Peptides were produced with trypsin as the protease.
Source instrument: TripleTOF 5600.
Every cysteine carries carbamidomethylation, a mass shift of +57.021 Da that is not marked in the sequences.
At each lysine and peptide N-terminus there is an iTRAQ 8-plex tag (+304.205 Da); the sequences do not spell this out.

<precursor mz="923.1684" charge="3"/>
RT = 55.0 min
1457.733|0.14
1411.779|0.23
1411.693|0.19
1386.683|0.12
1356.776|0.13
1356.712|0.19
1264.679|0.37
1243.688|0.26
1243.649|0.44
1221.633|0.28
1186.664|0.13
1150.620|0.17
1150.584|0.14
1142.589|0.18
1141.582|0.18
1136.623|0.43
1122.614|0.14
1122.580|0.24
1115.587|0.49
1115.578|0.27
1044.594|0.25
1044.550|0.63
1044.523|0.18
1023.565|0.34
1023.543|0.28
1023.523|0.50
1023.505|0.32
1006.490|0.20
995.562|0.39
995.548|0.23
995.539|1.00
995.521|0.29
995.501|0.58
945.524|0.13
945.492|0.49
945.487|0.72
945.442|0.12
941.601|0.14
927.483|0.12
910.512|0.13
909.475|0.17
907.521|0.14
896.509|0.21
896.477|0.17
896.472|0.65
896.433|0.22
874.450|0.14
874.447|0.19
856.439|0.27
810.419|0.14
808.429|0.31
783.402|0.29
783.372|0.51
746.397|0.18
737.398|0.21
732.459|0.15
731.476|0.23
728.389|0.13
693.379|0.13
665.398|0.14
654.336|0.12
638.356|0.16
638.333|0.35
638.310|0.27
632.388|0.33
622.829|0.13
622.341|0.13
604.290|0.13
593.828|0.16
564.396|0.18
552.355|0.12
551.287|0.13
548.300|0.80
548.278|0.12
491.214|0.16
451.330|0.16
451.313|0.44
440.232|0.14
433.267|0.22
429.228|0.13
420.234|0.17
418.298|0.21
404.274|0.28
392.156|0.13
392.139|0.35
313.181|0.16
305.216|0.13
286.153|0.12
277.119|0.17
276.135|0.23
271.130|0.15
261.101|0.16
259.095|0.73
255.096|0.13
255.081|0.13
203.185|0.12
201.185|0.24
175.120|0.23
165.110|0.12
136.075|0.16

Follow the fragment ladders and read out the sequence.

The uncharged mass of the precursor at m/z 923.1684 (3+) is 2766.483 Da.

y-ion ladder, read starting at the C-terminus, from H2O plus a proton (19.018):
y1 175.120: +156.102 = R
y 551.287: +376.167 = a gap that this step does not resolve
y 638.333: +87.046 = S
y 737.398: +99.065 = V
y 808.429: +71.031 = A
y 909.475: +101.046 = T
y 1023.523: +114.048 = N
y 1136.623: +113.100 = L/I
y 1264.679: +128.056 = Q
Final y -> MH+: 1502.81 = a gap that this step does not resolve

b ladder as read from the N-terminus, with a proton (1.007) as the base:
b1 433.267: +432.260 = Q with the terminal +304.21
b2 548.300: +115.033 = D
b4 746.397: +198.097 = a gap that may be P + T (this step gives no order)
b5 874.450: +128.053 = Q
b6 945.492: +71.042 = A
b7 1044.550: +99.058 = V
b8 1115.587: +71.037 = A
b 1243.649: +128.062 = a gap that may be Q, or A + G (this step gives no order)

Across the two ladders, b 1243.649 to the complement of y 1264.679: 260.17 = a gap that may be F + L/I (this step gives no order)

Reading, N- to C-terminus: QD{198.097}QAVA{128.062}{260.17}QLNTAVS{376.167}R (unresolved stretches are given as masses). Each L may be isoleucine.

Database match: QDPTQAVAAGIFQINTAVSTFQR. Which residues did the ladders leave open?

PT weighs 198.100, for the gap of 198.097.
AG weighs 128.059, for the gap of 128.062.
IF weighs 260.152, for the gap of 260.17.
TFQ weighs 376.175, for the gap of 376.167.
The peptide's calculated mass is 2766.461 Da.

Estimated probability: 99%
Fragment matches:
175.12 y1
551.29 y4
638.33 y5
737.40 y6
808.43 y7
909.48 y8
1023.52 y9
1136.62 y10
1264.68 y11
433.27 b1
548.30 b2
746.40 b4
874.45 b5
945.49 b6
1044.55 b7
1115.59 b8
1243.65 b10
286.15 y2-NH3
1006.49 y9-NH3
728.39 b4-H2O
856.44 b5-H2O
927.48 b6-H2O